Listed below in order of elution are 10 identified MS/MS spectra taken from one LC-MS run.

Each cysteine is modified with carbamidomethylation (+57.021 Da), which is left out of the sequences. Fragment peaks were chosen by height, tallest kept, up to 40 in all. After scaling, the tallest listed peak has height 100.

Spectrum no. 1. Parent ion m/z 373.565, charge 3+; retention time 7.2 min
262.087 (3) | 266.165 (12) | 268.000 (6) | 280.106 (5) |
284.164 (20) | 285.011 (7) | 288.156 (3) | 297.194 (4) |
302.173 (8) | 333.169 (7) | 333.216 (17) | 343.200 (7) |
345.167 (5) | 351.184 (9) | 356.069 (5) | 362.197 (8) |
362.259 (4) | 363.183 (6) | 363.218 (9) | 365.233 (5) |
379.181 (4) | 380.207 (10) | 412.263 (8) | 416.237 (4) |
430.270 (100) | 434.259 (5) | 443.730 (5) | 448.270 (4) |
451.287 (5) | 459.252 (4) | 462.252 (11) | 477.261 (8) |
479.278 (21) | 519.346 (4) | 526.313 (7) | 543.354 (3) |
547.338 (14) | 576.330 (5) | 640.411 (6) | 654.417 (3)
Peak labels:
b2+: 266.165
internal PVS: 284.164
y3+: 333.216
b3-H2O+: 362.197
b3-NH3+: 363.183
b3+: 380.207
y4-H2O+: 412.263
y4+: 430.270
b4-NH3+: 462.252
b4+: 479.278
y5+: 543.354
b5+: 576.330
y6+: 640.411
Ranking:
- KHNVPIPVSK, confident
Modified residues: none | Elemental formula: C51H87N15O13 | Share of listed intensity explained: 59%

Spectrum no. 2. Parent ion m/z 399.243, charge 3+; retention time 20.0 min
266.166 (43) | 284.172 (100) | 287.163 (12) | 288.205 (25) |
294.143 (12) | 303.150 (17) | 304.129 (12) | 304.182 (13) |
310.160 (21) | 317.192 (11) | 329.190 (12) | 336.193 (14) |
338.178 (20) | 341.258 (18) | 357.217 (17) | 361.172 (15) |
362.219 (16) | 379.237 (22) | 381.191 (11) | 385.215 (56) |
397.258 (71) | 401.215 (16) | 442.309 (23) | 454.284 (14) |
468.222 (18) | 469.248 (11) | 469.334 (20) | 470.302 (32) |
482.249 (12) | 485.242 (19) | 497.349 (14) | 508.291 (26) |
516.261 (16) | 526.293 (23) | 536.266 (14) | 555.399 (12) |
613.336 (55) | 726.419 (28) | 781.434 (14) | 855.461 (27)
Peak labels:
y2+: 284.172
b3+: 341.258
internal KVE: 357.217
y3+: 397.258
y8-NH3++: 469.248
b4+: 470.302
y4-H2O+: 508.291
y4+: 526.293
y5+: 613.336
y6+: 726.419
y7+: 855.461
Ranking:
- LKVEISELHK, confident
Modified residues: none | Elemental formula: C54H94N14O16 | Share of listed intensity explained: 44%

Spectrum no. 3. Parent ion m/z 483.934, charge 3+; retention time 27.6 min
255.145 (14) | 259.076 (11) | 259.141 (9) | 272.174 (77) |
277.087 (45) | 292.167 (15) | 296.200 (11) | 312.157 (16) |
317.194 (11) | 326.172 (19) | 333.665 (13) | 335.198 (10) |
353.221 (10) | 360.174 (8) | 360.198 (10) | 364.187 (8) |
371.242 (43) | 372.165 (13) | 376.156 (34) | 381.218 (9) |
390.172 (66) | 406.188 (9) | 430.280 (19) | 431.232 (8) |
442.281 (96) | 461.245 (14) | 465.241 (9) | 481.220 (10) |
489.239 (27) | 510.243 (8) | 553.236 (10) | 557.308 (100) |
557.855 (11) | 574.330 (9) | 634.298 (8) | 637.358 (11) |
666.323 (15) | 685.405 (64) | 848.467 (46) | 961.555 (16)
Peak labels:
y2-NH3+: 255.145
internal M[+15.9949]E-H2O: 259.076
y2+: 272.174
internal M[+15.9949]E: 277.087
internal YK: 292.167
b3-CH4SO+: 296.200
b3+: 360.198
y3+: 371.242
internal VM[+15.9949]E: 376.156
internal M[+15.9949]EL: 390.172
y4+: 442.281
a4+: 461.245
b4+: 489.239
internal M[+15.9949]ELY: 553.236
y5+: 557.308
y6+: 685.405
y7+: 848.467
y8+: 961.555
Ranking:
- IVM[+15.9949]ELYKDAVPR, confident
Modified residues: oxidation on M3 | Elemental formula: C65H108N16O19S | Share of listed intensity explained: 74%

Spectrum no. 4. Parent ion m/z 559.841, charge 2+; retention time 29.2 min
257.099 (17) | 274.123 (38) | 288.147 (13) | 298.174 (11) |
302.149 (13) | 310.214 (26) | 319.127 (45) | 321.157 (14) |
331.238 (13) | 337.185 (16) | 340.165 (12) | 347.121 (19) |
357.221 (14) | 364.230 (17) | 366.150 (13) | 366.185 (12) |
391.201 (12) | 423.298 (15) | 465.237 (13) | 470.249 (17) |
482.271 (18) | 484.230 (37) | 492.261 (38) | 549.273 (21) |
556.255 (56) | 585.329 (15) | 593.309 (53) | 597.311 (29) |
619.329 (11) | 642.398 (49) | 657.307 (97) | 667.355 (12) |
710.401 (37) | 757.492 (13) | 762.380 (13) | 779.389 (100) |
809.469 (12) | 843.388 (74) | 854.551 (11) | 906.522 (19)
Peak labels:
b3+: 310.214
y4+: 484.230
y5+: 597.311
y6+: 710.401
y7+: 809.469
y8+: 906.522
Ranking:
- LVPVLLHGDR, confident
Modified residues: none | Elemental formula: C51H87N15O13 | Share of listed intensity explained: 15%

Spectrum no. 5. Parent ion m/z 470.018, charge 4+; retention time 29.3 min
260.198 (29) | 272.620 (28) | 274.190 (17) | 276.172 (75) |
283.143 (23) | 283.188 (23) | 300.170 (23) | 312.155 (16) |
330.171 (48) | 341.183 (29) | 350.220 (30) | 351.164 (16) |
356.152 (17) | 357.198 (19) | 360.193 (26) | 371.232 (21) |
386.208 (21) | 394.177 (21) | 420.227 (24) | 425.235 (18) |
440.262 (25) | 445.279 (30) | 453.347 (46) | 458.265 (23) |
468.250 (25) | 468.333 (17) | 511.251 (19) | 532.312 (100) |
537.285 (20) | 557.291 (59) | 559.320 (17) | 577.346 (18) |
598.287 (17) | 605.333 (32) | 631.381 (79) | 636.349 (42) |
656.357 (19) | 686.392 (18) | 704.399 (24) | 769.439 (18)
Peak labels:
y2+: 260.198
y3-NH3+: 371.232
internal SGQL: 386.208
y4+: 445.279
internal KTEV: 458.265
y5+: 532.312
b5+: 605.333
y6+: 631.381
b6-H2O+: 686.392
b6+: 704.399
Ranking:
- VFKTEVLEGDKVSGQLK, fairly confident
Modified residues: none | Elemental formula: C84H141N21O27 | Share of listed intensity explained: 32%

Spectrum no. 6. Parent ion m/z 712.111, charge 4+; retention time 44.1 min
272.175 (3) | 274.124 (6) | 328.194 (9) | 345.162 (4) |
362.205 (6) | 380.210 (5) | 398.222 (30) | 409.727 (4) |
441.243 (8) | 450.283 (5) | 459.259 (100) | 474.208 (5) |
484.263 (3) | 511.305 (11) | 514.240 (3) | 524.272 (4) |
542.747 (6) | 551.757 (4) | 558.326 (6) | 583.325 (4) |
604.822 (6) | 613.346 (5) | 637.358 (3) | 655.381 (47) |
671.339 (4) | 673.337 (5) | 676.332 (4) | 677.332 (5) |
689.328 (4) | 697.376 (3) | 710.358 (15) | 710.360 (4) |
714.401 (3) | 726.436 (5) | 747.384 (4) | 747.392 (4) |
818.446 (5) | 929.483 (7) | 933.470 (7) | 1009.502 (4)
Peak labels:
y6++: 328.194
y3+: 362.205
b3-H2O+: 380.210
b3+: 398.222
y7++: 409.727
y4-H2O+: 441.243
y4+: 459.259
b4+: 511.305
b9-H2O++: 542.747
b9++: 551.757
y5+: 558.326
y10++: 604.822
y6+: 655.381
b5+: 671.339
y12-NH3++: 710.360
y13++: 747.384
y7+: 818.446
y8+: 933.470
Ranking:
- FLHICSNETIHGVEFKDYPVPTNK, confident
Modified residues: only the fixed ones | Elemental formula: C129H193N33O38S | Share of listed intensity explained: 72%
Looks chimeric with: ICAEAEKVFNQDLYFKR (3+, m/z 711.03): b2+ 274.124, b3+ 345.162, y3+ 450.283, b4+ 474.208, y4+ 613.346, y5+ 726.436

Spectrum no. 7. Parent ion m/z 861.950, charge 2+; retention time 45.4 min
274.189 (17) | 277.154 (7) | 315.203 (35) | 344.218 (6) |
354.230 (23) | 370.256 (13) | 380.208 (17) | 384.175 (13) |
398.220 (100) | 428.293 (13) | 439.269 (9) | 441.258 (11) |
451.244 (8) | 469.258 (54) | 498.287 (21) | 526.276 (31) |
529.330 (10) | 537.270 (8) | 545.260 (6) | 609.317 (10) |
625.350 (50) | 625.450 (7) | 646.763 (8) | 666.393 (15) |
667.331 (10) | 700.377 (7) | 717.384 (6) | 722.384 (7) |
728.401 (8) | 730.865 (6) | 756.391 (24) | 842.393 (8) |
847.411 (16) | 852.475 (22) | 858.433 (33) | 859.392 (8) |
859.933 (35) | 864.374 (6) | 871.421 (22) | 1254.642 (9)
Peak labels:
y3+: 315.203
b3-H2O+: 380.208
b3+: 398.220
y4+: 428.293
b4-H2O+: 451.244
b4+: 469.258
a5+: 498.287
b5+: 526.276
y5+: 529.330
b6+: 625.350
y6+: 666.393
b7+: 756.391
y7+: 852.475
b8+: 871.421
y11+: 1254.642
Ranking:
- LFHAGVMDWHTLAPK, confident
Modified residues: none | Elemental formula: C81H119N21O19S | Share of listed intensity explained: 60%

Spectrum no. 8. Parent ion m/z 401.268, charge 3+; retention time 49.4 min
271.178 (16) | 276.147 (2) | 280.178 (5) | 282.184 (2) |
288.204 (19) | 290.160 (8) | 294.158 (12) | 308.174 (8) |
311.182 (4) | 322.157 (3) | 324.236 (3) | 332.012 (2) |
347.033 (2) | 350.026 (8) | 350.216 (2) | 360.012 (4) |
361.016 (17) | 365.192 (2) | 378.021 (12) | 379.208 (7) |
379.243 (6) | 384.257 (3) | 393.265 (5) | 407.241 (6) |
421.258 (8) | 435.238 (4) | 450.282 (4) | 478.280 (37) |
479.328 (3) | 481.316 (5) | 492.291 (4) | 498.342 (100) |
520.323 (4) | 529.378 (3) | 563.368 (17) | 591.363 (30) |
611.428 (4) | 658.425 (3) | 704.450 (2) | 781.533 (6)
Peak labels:
y2-NH3+: 271.178
y2+: 288.204
internal VHG: 294.158
internal HGI: 308.174
a4+: 393.265
internal LVHG: 407.241
b4+: 421.258
a5+: 450.282
b5+: 478.280
y4-NH3+: 481.316
y4+: 498.342
a6+: 563.368
b6+: 591.363
y5+: 611.428
b7+: 704.450
y7+: 781.533
Ranking:
- ALVHGIIPILR, confident
Modified residues: none | Elemental formula: C57H100N16O12 | Share of listed intensity explained: 71%

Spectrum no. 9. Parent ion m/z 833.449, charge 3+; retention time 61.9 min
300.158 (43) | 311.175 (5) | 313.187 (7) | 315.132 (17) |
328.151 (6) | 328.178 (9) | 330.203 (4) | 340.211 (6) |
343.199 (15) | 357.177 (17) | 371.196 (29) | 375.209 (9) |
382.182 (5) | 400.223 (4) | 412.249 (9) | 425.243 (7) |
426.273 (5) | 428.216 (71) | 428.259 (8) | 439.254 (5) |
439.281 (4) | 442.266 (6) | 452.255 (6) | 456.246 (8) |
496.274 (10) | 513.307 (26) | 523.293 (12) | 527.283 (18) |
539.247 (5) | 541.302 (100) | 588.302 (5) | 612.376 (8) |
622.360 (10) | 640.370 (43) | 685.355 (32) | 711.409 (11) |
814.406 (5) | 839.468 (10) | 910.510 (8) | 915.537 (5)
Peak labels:
b3+: 300.158
a4+: 343.199
internal LDAG: 357.177
b4+: 371.196
a5+: 400.223
b5+: 428.216
internal KEPP: 452.255
internal TKEP: 456.246
a6+: 513.307
b6-H2O+: 523.293
internal PPAADS: 539.247
b6+: 541.302
y6+: 588.302
a7+: 612.376
b7-H2O+: 622.360
b7+: 640.370
y7+: 685.355
b8+: 711.409
y8+: 814.406
b9+: 839.468
b10+: 910.510
Ranking:
- ALDAGIVAQAALDVFTKEPPAADSK, fairly confident
Modified residues: none | Elemental formula: C111H180N28O37 | Share of listed intensity explained: 76%

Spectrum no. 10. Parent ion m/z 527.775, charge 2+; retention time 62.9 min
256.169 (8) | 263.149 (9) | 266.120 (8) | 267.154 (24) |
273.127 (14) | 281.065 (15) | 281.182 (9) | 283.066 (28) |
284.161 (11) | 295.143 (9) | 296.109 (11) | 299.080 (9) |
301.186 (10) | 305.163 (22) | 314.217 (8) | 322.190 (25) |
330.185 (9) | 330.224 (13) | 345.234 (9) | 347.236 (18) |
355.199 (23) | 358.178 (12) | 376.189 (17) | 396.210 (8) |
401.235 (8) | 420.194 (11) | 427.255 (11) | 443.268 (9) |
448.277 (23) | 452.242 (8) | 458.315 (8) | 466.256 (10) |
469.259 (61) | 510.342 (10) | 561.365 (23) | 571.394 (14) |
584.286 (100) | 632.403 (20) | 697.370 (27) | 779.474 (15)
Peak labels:
y2-NH3+: 305.163
y2+: 322.190
a3+: 330.185
b3+: 358.178
internal FID: 376.189
y3+: 469.259
y4+: 584.286
y5+: 697.370
Ranking:
- [-17.0265]-QVFIDFFR, confident
Modified residues: cyclisation to pyroglutamate on the N-terminus | Elemental formula: C53H71N11O12 | Share of listed intensity explained: 40%

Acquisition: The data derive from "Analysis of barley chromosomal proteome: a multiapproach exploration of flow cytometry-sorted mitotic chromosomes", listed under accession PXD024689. organism=Hordeum vulgare. Sample details: strain: Morex. The proteins underwent trypsin digestion. Mass spectrometer used: maXis.